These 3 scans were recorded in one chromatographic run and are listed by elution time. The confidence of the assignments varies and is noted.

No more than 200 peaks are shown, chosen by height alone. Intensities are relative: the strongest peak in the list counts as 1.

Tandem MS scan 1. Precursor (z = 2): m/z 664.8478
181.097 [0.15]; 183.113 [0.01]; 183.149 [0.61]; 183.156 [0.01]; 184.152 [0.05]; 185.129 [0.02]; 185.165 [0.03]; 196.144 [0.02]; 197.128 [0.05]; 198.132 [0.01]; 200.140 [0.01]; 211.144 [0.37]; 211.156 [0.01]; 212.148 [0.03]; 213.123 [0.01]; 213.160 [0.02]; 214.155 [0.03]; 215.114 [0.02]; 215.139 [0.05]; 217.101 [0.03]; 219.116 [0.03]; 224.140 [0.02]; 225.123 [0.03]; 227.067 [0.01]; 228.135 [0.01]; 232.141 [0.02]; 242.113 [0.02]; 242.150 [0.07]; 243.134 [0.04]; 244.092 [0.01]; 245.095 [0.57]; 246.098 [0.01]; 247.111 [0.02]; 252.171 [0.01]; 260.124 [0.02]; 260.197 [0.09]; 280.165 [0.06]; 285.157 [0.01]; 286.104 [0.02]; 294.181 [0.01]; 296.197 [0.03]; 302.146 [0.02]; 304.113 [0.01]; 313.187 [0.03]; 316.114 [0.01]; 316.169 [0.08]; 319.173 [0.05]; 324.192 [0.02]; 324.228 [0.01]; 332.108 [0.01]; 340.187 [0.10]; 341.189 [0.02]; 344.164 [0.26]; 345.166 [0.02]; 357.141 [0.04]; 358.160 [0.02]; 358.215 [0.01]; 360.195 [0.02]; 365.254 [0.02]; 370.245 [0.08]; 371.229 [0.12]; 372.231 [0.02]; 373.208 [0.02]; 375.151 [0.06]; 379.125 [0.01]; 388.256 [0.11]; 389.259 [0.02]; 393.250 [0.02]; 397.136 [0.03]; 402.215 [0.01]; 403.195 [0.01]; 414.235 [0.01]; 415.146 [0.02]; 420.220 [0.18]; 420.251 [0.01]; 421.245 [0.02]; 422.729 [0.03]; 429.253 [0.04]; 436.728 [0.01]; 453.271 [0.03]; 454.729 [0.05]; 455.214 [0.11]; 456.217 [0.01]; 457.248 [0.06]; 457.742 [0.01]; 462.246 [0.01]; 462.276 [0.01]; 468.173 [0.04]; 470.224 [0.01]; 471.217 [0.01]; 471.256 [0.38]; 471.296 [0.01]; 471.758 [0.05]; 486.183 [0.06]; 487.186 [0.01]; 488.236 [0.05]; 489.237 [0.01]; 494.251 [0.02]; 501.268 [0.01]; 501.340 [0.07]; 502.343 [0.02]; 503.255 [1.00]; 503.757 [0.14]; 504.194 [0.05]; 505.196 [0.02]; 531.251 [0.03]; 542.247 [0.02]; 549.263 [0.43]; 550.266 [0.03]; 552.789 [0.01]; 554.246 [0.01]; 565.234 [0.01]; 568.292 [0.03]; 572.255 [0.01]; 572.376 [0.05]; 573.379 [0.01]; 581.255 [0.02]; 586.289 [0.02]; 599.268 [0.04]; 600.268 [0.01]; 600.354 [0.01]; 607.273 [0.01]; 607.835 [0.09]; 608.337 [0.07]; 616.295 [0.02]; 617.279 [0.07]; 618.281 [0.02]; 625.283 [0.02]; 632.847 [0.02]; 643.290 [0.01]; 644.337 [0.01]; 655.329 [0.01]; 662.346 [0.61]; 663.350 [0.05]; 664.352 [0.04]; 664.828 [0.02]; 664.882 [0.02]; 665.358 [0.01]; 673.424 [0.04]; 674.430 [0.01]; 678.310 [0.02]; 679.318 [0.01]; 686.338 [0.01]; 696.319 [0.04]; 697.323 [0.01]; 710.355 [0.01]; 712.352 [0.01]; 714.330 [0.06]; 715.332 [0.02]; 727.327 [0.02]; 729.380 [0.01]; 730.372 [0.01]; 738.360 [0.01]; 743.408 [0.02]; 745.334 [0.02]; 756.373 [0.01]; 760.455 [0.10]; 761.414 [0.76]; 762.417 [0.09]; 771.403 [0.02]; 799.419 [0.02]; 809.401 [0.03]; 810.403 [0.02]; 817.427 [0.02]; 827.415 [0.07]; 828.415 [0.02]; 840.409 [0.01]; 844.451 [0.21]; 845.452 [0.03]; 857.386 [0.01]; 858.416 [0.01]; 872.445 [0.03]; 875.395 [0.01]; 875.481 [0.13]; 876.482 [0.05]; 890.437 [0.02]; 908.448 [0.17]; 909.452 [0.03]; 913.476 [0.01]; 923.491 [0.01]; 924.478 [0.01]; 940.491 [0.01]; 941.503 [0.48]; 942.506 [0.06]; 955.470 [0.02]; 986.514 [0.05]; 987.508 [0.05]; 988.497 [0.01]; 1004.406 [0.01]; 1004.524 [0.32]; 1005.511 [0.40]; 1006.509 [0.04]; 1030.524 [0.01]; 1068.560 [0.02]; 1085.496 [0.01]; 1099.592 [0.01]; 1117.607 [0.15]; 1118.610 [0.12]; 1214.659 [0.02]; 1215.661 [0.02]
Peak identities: y10++ at 607.84, y10++ isotope at 608.34, y8 at 987.51, y10 isotope at 1215.66, y10 at 1214.66, b5 at 542.25, a2 at 200.14, b2 at 228.14, b4 at 471.22
Leading candidate: NLNEAQENKLR
Certainty: fair

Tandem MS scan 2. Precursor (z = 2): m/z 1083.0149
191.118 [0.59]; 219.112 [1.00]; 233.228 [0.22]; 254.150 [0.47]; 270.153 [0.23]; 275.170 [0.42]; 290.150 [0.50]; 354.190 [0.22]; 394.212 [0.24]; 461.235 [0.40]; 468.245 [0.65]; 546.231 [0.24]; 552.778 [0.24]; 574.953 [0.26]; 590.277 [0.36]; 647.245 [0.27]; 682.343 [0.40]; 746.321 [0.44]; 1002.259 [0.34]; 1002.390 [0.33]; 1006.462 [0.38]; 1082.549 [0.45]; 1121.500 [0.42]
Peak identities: b2 at 219.11, int(PGVVD) at 468.25, a2 at 191.12, b3 at 290.15, int(PGV) at 254.15, y2 at 275.17, y9 at 1121.50, y4 at 461.24, y8 at 1006.46, y5 at 590.28
Leading candidate: AFASTPGVVDVDWMVEADQK
Certainty: good
Mods: none | Bonds covered: 7 of 19 | Protein: AcrB/AcrD/AcrF family protein (CT2047, Q8KAV4) | Organism: Chlorobaculum tepidum

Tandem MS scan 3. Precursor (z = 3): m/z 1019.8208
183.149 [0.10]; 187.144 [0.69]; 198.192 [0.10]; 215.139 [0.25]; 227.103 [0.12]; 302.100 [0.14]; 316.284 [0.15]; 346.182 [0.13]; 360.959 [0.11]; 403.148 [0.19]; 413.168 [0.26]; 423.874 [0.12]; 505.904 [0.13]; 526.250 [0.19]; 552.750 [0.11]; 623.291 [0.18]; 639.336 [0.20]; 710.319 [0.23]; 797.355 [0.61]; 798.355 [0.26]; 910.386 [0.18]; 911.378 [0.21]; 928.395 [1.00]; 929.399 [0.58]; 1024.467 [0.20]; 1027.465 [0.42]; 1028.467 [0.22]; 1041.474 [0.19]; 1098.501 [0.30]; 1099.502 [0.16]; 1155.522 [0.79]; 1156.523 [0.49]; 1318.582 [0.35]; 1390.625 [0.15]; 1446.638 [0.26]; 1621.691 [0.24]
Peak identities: b9 at 928.40, y11 at 1155.52, a2 at 187.14, y7 at 797.36, b9 isotope at 929.40, y11 isotope at 1156.52, y9 at 1027.47, y12 at 1318.58, y10 at 1098.50, int(DAPE) at 413.17, y14 at 1446.64, y7 isotope at 798.36, b2 at 215.14, y6 at 710.32, y9 isotope at 1028.47, y8-NH3 at 911.38, int(PEGELL) at 639.34, int(PEGEL) at 526.25, b10 at 1041.47, b9-H2O at 910.39, y5 at 623.29, y10 isotope at 1099.50, int(DDA) at 302.10, y3 at 346.18, int(PE) at 227.10
Leading candidate: TIDDAPEGELLAVLSSGAYGAVMSSNYNGR
Certainty: good
Mods: none | Bonds covered: 12 of 29 | Protein: Diaminopimelate decarboxylase (lysA, Q8KCP2) | Organism: Chlorobaculum tepidum

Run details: This one is from Chlorobaculum tepidum TLS. The digesting enzyme was trypsin. The method of fragmentation was HCD.